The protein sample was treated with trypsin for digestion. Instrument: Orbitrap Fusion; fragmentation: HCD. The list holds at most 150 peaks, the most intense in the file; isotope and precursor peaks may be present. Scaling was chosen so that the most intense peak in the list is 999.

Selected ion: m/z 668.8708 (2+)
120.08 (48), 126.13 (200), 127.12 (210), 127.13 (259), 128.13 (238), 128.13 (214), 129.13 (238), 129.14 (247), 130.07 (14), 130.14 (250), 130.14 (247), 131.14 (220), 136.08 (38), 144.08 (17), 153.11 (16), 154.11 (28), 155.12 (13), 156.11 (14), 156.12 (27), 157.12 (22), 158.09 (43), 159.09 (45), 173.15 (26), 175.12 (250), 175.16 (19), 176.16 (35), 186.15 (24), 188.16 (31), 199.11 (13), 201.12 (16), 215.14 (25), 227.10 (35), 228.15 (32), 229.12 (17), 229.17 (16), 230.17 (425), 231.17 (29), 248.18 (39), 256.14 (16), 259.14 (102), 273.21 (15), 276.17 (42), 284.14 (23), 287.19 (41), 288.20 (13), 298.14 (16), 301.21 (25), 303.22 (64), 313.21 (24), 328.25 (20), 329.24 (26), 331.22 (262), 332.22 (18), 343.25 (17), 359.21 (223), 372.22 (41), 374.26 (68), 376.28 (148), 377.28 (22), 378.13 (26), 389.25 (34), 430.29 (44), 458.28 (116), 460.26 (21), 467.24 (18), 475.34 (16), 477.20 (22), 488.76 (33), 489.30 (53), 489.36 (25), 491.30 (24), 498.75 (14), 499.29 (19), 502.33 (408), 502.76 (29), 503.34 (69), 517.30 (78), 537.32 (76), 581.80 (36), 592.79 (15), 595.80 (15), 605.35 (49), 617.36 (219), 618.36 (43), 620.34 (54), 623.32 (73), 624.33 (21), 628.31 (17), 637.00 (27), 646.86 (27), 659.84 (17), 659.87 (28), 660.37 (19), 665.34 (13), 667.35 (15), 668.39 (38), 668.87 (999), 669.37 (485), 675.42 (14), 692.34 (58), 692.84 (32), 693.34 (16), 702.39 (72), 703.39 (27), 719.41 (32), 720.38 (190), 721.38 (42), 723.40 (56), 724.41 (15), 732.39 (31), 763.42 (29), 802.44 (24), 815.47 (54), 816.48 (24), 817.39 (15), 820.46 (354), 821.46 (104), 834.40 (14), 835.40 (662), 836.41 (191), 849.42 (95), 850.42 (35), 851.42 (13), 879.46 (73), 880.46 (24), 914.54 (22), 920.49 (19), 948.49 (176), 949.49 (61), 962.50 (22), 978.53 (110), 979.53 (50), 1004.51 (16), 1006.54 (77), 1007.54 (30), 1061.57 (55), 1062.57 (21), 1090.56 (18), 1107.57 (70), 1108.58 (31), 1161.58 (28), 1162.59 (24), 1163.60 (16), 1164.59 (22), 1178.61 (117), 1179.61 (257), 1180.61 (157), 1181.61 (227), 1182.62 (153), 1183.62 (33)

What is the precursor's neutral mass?
In daltons, 1335.727, from (m/z − 1.00728) × 2.

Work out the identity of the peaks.
ion	m/z
y1 +R	175.12
y2 +T	276.17
y3 +L	389.25
y4 +I	502.33
y5 +D	617.36
y6 +D	732.39
y7 +F	879.46
y8 +V	978.53
b1 +[+229.1629]-E	359.21
b2 +V	458.28
b3 +F	605.35
b4 +D	720.38
b5 +D	835.40
b6 +I	948.49
b7 +L	1061.57
y1-NH3	158.09
y2-NH3	259.14
y3-NH3	372.22
b5-H2O	817.39
a1	331.22
a2	430.29
a6	920.49
precursor-H2O(2+)	659.87
precursor(2+)	668.87
int DI-CO	201.12
int LT	215.14
int DI	229.12
int FDD	378.13
int VFDD	477.20
imm F	120.08
intact tag	230.17
reporter ion	126.13
reporter ion	127.12
reporter ion	127.13
reporter ion	128.13
reporter ion	128.13
reporter ion	129.13
reporter ion	129.14
reporter ion	130.14
reporter ion	130.14
reporter ion	131.14
intact tag M+1	231.17
a1 M+1	332.22
y4 M+1	503.34
y5 M+1	618.36
precursor-H2O(2+) M+1	660.37
precursor(2+) M+1	669.37
b4 M+1	721.38
b5 M+1	836.41
y7 M+1	880.46
b6 M+1	949.49
y8 M+1	979.53
b7 M+1	1062.57

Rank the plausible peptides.
[+229.1629]-EVFDDILTR (0.99)

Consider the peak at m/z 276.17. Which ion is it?
Assignment for m/z 276.17: y2, i.e. the last 2 residues (TR), charge 1+.

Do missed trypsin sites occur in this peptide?
No.

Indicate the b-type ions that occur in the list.
b1, b2, b3, b4, b5, b6 and b7.

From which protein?
RE15216p (Dmel\CG33217, Q8MS38), residues 372 to 380.